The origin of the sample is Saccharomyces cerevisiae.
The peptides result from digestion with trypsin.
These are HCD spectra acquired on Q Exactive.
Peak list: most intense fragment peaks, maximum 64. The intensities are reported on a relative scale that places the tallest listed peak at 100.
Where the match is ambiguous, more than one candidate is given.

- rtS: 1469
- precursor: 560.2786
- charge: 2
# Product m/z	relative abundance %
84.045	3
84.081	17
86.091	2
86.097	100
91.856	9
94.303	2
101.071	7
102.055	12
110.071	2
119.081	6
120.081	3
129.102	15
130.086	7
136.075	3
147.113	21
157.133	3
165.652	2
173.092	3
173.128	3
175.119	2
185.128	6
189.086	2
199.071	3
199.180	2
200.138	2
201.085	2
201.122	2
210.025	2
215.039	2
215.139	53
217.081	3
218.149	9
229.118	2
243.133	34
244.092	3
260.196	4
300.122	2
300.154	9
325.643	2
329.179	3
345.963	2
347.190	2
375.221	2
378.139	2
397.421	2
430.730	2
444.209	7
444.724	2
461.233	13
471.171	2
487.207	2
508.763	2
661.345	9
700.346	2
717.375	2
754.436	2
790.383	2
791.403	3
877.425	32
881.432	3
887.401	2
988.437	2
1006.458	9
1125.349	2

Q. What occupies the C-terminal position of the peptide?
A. K = lysine.

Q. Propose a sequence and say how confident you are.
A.
#1 IESETVNEAK, probability 99%

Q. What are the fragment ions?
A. y1 (147.113) | y2 (218.149) | y3 (347.190) | y4 (461.233) | y6 (661.345) | y7 (790.383) | y8 (877.425) | y9 (1006.458) | b2 (243.133) | y1-18 (129.102) | y1-17 (130.086) | y2-18 (200.138) | y2-17 (201.122) | y3-18 (329.179) | y4-17 (444.209) | y9-18 (988.437) | a2 (215.139) | internal EA-28 (173.092) | internal ES-28 (189.086) | internal ES-18 (199.071) | internal EA (201.085) | internal ES (217.081) | internal NE (244.092) | E-18 immonium (84.045) | K-17 immonium (84.081) | L/I immonium (86.097) | E immonium (102.055)

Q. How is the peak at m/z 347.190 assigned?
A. Peak m/z 347.190 -> y3: the last 3 residues (EAK), charge 1+.

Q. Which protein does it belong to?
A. Protein MLP1 (MLP1, Q02455), residues 574 to 583.

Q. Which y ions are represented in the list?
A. y1, y2, y3, y4, y6, y7, y8 and y9.

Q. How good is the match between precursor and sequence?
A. With a calculated m/z of 560.2800, the error comes to -2.6 ppm.